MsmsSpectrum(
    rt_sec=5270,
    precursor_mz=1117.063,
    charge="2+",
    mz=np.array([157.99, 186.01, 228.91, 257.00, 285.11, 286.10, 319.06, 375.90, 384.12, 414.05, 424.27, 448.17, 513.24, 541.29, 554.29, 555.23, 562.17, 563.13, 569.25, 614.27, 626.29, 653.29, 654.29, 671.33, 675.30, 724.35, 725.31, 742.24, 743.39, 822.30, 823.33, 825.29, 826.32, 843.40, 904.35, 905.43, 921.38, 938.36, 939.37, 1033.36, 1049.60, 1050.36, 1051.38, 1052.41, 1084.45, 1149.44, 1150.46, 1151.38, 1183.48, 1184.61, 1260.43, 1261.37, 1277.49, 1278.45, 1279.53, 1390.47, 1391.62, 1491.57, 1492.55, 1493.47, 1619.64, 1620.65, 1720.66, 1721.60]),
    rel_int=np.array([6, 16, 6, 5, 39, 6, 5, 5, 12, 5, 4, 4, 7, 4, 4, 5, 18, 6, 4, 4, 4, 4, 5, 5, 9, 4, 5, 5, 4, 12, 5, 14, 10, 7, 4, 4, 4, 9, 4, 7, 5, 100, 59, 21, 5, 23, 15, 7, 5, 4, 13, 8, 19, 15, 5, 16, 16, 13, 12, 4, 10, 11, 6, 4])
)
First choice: NAVVETGATIQVPMFINEGDK
Match probability: 99%
Mods: none; Molecular formula: C97H157N25O33S; Explained intensity: 83%; Bond coverage: 16 of 20; Protein: Elongation factor P (efp, D6GTV0); Residues: 151-171; Taxon: Filifactor alocis; Neutral mass: 2232.111 Da; Order not fixed by the main ion series: N1-A2, P13-M14, G19-K21
Labelled peaks: 319.06 is y3, 448.17 is y4, 562.17 is y5, 675.30 is y6, 822.30 is y7, 1050.36 is y9, 1149.44 is y10, 1277.49 is y11, 1390.47 is y12, 1491.57 is y13, 1619.64 is y15, 1720.66 is y16, 186.01 is b2, 285.11 is b3, 384.12 is b4, 513.24 is b5, 614.27 is b6, 671.33 is b7, 742.24 is b8, 843.40 is b9, 1084.45 is b11, 1183.48 is b12, 1033.36 is y9-NH3, 1260.43 is y11-NH3, 653.29 is b7-H2O, 654.29 is b7-NH3, 724.35 is b8-H2O, 725.31 is b8-NH3, 825.29 is b9-H2O, 938.36 is b10-H2O, 157.99 is a2, 257.00 is a3, 563.13 is y5+i, 823.33 is y7+i, 1051.38 is y9+i, 1150.46 is y10+i, 1184.61 is b12+i, 1261.37 is y11-NH3+i, 1278.45 is y11+i, 1391.62 is y12+i, 1492.55 is y13+i, 1620.65 is y15+i, 1721.60 is y16+i

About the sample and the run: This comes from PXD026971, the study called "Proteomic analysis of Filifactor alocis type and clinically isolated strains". The specimen is from Filifactor alocis. The sample: material: cells; medium: fastidious anaerobe agar; time: 3 days; extract: tryptic digest (PreOmics iST). Protease for the digest: trypsin. Note that the data were acquired on Orbitrap Fusion with HCD fragmentation. Fragments were measured at unit resolution, so match them within 0.5 m/z.